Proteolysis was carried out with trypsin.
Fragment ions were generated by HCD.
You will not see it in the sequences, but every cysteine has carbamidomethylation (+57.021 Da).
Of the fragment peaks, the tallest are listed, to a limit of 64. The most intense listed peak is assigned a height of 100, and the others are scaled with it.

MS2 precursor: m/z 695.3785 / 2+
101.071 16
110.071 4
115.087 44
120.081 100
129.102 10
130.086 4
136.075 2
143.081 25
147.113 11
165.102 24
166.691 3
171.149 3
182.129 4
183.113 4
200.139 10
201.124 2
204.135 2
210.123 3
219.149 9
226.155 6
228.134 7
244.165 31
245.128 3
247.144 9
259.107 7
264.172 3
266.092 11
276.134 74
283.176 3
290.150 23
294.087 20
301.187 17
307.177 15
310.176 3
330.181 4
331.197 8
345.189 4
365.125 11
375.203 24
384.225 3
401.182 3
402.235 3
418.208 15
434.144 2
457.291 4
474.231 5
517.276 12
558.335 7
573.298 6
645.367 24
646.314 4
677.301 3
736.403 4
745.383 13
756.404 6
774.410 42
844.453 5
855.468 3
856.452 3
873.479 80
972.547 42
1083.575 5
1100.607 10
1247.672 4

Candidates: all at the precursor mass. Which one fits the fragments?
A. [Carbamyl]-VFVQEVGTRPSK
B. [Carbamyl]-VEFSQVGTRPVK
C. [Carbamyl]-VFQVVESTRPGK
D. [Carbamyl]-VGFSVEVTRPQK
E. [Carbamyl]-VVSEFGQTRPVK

The answer is C.

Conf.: 99%
Fragment ions: 101.071 [Q immonium] | 115.087 [a(1)] | 120.081 [F immonium] | 129.102 [y(1)-H2O] | 130.086 [y(1)-NH3] | 143.081 [b(1)] | 147.113 [y(1)] | 200.139 [int(QV-CO)] | 204.135 [y(2)] | 228.134 [int(QV)] | 276.134 [int(FQ)] | 283.176 [y(3)-H2O] | 290.150 [b(2)] | 301.187 [y(3)] | 345.189 [int(STR)] | 375.203 [int(FQV)] | 401.182 [b(3)-NH3] | 418.208 [b(3)] | 457.291 [y(4)] | 474.231 [int(ESTR)] | 517.276 [b(4)] | 558.335 [y(5)] | 645.367 [y(6)] | 745.383 [b(6)] | 756.404 [y(7)-H2O] | 774.410 [y(7)] | 855.468 [y(8)-H2O] | 856.452 [y(8)-NH3] | 873.479 [y(8)] | 972.547 [y(9)] | 1083.575 [y(10)-NH3] | 1100.607 [y(10)] | 1247.672 [y(11)]